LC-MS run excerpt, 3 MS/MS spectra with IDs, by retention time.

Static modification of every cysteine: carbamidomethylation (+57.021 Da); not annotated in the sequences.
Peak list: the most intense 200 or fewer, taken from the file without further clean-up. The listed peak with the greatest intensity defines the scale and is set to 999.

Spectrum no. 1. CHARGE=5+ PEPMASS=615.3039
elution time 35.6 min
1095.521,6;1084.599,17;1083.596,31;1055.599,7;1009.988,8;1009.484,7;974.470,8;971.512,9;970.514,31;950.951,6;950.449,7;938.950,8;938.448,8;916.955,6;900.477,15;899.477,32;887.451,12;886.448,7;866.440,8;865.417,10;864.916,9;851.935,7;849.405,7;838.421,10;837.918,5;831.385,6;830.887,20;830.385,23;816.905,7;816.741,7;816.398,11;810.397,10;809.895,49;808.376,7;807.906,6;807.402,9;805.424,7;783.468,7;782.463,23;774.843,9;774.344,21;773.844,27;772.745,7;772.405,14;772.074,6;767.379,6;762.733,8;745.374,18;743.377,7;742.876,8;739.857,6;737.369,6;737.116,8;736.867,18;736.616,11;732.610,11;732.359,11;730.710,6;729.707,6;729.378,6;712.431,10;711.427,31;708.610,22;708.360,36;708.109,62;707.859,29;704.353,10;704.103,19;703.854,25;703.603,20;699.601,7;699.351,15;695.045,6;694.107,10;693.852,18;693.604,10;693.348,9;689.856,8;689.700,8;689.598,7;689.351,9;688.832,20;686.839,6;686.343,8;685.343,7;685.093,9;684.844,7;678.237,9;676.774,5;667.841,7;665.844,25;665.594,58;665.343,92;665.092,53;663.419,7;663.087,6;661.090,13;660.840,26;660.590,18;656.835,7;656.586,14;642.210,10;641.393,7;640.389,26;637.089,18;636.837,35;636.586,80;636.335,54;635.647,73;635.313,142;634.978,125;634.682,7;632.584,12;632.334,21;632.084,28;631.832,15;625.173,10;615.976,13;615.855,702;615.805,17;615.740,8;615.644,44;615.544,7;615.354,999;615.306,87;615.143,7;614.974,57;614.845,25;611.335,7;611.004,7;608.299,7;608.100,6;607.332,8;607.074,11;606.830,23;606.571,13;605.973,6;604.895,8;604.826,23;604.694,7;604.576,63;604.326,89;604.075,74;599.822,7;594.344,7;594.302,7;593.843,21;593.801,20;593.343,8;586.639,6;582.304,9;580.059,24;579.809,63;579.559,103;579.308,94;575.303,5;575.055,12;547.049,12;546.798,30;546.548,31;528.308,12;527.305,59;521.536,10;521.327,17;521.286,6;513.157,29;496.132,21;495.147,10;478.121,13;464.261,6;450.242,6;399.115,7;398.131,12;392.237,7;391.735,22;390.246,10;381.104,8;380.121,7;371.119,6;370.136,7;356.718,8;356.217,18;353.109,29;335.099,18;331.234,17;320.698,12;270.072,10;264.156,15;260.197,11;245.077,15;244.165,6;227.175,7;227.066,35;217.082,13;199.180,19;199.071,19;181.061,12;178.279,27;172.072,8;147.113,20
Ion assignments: [(147.113, "y1+ +K"), (390.246, "y3+ +RS"), (527.305, "y4+ +H"), (264.156, "y4++"), (640.389, "y5+ +I"), (320.698, "y5++"), (711.427, "y6+ +A"), (356.217, "y6++"), (782.463, "y7+ +A"), (391.735, "y7++"), (772.074, "y20+++"), (886.448, "y23+++ +DEV"), (245.077, "b2+ +ED"), (849.405, "b23+++"), (227.066, "b2-H2O+"), (398.131, "b4-H2O+"), (399.115, "b4-NH3+"), (513.157, "b5-H2O+"), (217.082, "a2+"), (615.306, "p^5"), (356.718, "y6++ isotope"), (392.237, "y7++ isotope"), (528.308, "y4+ isotope"), (641.393, "y5+ isotope"), (712.431, "y6+ isotope"), (772.405, "y20+++ isotope"), (772.745, "y20+++ 2nd isotope"), (783.468, "y7+ isotope")]
Peptide call: EDGNDEVMTPSRPRTTEDLFAAIHRSK (90%)

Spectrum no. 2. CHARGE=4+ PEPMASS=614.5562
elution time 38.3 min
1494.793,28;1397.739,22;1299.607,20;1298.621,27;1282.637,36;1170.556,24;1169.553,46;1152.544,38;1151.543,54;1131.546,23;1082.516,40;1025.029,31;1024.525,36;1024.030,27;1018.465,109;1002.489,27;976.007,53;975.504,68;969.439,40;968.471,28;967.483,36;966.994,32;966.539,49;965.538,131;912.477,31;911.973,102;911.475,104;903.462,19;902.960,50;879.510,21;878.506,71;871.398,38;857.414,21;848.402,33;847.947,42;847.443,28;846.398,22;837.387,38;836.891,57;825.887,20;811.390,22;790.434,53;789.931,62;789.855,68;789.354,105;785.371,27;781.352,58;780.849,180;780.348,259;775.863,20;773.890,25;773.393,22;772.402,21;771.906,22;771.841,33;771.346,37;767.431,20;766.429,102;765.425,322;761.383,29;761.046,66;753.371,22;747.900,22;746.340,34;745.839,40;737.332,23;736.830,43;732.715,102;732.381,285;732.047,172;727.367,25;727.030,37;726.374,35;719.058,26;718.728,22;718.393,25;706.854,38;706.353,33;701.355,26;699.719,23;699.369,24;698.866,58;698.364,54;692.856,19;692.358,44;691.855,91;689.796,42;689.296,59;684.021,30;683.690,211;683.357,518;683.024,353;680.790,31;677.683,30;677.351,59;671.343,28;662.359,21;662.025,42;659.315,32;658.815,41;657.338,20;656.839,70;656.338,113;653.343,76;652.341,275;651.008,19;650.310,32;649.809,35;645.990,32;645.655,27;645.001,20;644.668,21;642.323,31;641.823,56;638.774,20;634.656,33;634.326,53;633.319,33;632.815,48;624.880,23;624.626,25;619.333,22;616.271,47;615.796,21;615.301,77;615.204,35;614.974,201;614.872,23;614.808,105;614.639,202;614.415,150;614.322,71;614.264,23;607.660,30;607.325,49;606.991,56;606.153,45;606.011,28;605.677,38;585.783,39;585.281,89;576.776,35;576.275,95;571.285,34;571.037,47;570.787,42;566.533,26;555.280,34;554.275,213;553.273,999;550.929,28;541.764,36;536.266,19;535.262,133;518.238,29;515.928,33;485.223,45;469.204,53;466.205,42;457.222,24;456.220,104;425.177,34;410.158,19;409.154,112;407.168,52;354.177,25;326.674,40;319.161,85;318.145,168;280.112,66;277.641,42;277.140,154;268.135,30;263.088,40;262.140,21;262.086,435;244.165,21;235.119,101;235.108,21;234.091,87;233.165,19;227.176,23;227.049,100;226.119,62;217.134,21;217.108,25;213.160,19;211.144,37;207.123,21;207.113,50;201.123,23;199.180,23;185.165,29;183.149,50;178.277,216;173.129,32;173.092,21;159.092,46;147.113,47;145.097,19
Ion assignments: [(147.113, "y1+ +K"), (262.140, "y2+ +D"), (319.161, "y3+ +G"), (456.220, "y4+ +H"), (553.273, "y5+ +P"), (277.140, "y5++"), (652.341, "y6+ +V"), (326.674, "y6++"), (765.425, "y7+ +L"), (878.506, "y8+ +I"), (965.538, "y9+ +S"), (789.931, "y14++"), (847.443, "y15++ +D"), (911.475, "y16++ +Q"), (975.504, "y17++ +Q"), (1024.030, "y18++ +P"), (683.024, "y18+++"), (732.047, "y19+++ +F"), (262.086, "b2+ +TC"), (409.154, "b3+ +F"), (638.774, "b10++"), (689.296, "b11++ +T"), (745.839, "b12++ +L"), (789.354, "b13++ +S"), (535.262, "y5-H2O+"), (268.135, "y5-H2O++"), (634.326, "y6-H2O+"), (902.960, "y16-NH3++"), (966.994, "y17-NH3++"), (736.830, "b12-H2O++"), (780.348, "b13-H2O++"), (836.891, "b14-H2O++"), (234.091, "a2+"), (173.129, "internal LS-CO"), (185.165, "internal LV-CO"), (199.180, "internal IL-CO"), (201.123, "internal LS"), (207.123, "internal PH-CO"), (213.160, "internal LV"), (226.119, "internal PQ"), (227.176, "internal IL"), (235.119, "internal PH"), (354.177, "internal PQQ"), (407.168, "internal PHGD"), (469.204, "internal PQQD"), (263.088, "b2+ isotope"), (277.641, "y5++ isotope"), (410.158, "b3+ isotope"), (457.222, "y4+ isotope"), (536.266, "y5-H2O+ isotope"), (554.275, "y5+ isotope"), (555.280, "y5+ 2nd isotope"), (653.343, "y6+ isotope"), (683.357, "y18+++ isotope"), (683.690, "y18+++ 2nd isotope"), (684.021, "y18+++ 3rd isotope"), (689.796, "b11++ isotope"), (732.381, "y19+++ isotope"), (732.715, "y19+++ 2nd isotope"), (737.332, "b12-H2O++ isotope"), (746.340, "b12++ isotope"), (766.429, "y7+ isotope"), (767.431, "y7+ 2nd isotope"), (780.849, "b13-H2O++ isotope"), (781.352, "b13-H2O++ 2nd isotope"), (789.855, "b13++ isotope"), (790.434, "y14++ isotope"), (837.387, "b14-H2O++ isotope"), (847.947, "y15++ isotope"), (879.510, "y8+ isotope"), (903.462, "y16-NH3++ isotope"), (911.973, "y16++ isotope"), (912.477, "y16++ 2nd isotope"), (966.539, "y9+ isotope"), (976.007, "y17++ isotope"), (1024.525, "y18++ isotope"), (1025.029, "y18++ 2nd isotope")]
Peptide call: TCFPQQDQRDTLSILVPHGDK (99%)

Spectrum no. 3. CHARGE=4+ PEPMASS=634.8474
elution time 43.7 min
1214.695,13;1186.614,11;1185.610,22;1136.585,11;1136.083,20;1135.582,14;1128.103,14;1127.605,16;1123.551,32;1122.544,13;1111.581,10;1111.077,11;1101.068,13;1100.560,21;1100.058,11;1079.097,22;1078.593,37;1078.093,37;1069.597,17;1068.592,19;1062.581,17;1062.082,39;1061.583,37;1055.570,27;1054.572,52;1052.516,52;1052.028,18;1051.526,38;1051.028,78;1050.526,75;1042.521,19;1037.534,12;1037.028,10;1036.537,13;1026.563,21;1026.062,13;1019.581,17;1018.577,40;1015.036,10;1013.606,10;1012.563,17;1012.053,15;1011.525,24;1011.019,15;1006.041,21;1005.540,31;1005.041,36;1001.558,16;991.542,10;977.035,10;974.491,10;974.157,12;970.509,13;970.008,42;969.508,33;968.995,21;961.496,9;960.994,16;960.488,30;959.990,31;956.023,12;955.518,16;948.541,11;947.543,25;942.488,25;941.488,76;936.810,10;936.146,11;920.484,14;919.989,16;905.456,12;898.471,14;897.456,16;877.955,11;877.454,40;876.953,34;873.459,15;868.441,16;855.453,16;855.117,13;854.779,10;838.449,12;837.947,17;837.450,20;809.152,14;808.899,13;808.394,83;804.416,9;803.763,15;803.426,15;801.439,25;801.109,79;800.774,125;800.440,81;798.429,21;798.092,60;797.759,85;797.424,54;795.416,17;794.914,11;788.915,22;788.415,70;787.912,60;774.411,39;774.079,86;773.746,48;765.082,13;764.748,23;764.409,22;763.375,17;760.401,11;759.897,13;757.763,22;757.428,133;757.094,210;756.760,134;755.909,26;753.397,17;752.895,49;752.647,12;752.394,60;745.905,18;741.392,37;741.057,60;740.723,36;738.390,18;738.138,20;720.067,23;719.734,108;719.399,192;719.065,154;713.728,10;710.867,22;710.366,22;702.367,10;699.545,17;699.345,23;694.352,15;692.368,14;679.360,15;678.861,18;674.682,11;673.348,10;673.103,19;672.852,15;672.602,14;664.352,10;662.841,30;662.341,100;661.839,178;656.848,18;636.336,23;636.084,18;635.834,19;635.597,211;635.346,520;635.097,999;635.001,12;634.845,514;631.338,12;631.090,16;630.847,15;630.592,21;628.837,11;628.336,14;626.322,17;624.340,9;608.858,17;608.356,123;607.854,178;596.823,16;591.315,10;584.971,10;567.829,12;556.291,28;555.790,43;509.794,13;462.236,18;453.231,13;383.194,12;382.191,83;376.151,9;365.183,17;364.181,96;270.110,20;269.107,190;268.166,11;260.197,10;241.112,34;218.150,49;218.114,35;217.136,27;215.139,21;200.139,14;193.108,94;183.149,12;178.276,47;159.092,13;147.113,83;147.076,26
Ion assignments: [(147.113, "y1+ +K"), (218.150, "y2+ +A"), (947.543, "y8+"), (1018.577, "y9+ +A"), (509.794, "y9++"), (1214.695, "y11+ +PV"), (607.854, "y11++"), (794.914, "y15++"), (1078.093, "y20++"), (719.065, "y20+++"), (756.760, "y21+++ +L"), (800.440, "y22+++ +M"), (269.107, "b2+ +HM"), (382.191, "b3+ +L"), (661.839, "b12++"), (710.366, "b13++ +P"), (759.897, "b14++ +V"), (795.416, "b15++ +A"), (740.723, "b20+++"), (773.746, "b21+++ +V"), (797.424, "b22+++ +A"), (200.139, "y2-H2O+"), (1001.558, "y9-NH3+"), (656.848, "y12-NH3++"), (364.181, "b3-H2O+"), (1061.583, "b9-H2O+"), (241.112, "a2+"), (630.592, "p-NH3++++"), (634.845, "p++++"), (268.166, "internal PVA"), (270.110, "internal GDP"), (383.194, "internal DPVA"), (365.183, "b3-H2O+ isotope"), (608.356, "y11++ isotope"), (608.858, "y11++ 2nd isotope"), (630.847, "p-NH3++++ isotope"), (635.097, "p++++ isotope"), (635.346, "p++++ 2nd isotope"), (635.597, "p++++ 3rd isotope"), (662.341, "b12++ isotope"), (662.841, "b12++ 2nd isotope"), (710.867, "b13++ isotope"), (719.399, "y20+++ isotope"), (719.734, "y20+++ 2nd isotope"), (720.067, "y20+++ 3rd isotope"), (741.057, "b20+++ isotope"), (741.392, "b20+++ 2nd isotope"), (757.094, "y21+++ isotope"), (757.428, "y21+++ 2nd isotope"), (757.763, "y21+++ 3rd isotope"), (760.401, "b14++ isotope"), (774.079, "b21+++ isotope"), (774.411, "b21+++ 2nd isotope"), (797.759, "b22+++ isotope"), (798.092, "b22+++ 2nd isotope"), (798.429, "b22+++ 3rd isotope"), (800.774, "y22+++ isotope"), (801.109, "y22+++ 2nd isotope"), (801.439, "y22+++ 3rd isotope"), (948.541, "y8+ isotope"), (1019.581, "y9+ isotope"), (1062.581, "b9-H2O+ isotope"), (1078.593, "y20++ isotope"), (1079.097, "y20++ 2nd isotope")]
Peptide call: HMLPTVLRMAGDPVANVRFNVAK (90%)

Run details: Species in the dataset: Homo sapiens and Mus musculus. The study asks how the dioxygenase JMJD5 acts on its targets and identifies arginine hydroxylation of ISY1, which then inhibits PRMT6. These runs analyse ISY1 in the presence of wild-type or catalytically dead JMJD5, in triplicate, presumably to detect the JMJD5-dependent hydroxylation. The sample: genotype: JMJD5 wild type. The digestion used trypsin. MS/MS on Orbitrap Fusion Lumos, fragmentation by HCD.